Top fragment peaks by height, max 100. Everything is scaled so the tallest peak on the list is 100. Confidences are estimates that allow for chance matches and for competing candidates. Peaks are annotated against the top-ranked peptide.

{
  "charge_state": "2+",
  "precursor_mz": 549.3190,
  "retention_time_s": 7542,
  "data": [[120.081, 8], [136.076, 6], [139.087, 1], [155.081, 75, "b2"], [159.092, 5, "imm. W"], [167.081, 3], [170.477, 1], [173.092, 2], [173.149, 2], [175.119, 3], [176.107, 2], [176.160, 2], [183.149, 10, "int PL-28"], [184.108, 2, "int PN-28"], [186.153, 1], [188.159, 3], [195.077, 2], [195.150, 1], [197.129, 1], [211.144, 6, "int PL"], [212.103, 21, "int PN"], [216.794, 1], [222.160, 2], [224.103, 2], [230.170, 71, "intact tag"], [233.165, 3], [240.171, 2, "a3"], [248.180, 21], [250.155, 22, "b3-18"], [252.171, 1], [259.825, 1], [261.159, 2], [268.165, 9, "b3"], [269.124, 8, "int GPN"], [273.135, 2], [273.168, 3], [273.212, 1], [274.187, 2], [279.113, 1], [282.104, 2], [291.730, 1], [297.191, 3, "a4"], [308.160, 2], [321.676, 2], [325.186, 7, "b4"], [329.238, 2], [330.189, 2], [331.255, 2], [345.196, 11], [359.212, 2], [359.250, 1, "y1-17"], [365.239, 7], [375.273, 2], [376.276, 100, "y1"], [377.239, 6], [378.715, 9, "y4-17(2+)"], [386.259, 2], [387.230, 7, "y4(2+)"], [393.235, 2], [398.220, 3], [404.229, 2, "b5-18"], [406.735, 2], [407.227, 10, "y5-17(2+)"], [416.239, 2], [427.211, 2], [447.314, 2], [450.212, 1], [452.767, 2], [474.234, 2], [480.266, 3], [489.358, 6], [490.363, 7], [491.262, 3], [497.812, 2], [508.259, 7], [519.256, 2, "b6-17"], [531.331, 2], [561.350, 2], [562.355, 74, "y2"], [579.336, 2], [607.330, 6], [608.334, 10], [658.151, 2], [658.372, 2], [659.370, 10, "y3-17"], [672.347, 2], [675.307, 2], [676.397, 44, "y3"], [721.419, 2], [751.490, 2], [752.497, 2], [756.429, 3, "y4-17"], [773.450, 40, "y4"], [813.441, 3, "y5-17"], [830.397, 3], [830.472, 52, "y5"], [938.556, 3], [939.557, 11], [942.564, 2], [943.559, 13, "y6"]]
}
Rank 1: GPLGPNWK[TMT6plex], 99%
Modifications: a TMT 6/10/11-plex tag on K8; Chemical formula: C49[13C]4H81N12[15N]O12; Monoisotopic mass: 1096.6232 Da; Precursor error: +0.2 ppm; Order not fixed by the main ion series: G1-P2

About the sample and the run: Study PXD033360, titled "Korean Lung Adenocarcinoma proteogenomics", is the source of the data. Sampled organism(s): Homo sapiens. The peptides come from proteins digested with trypsin. The peptide ions were fragmented by HCD; the mass spectrometer was Q Exactive.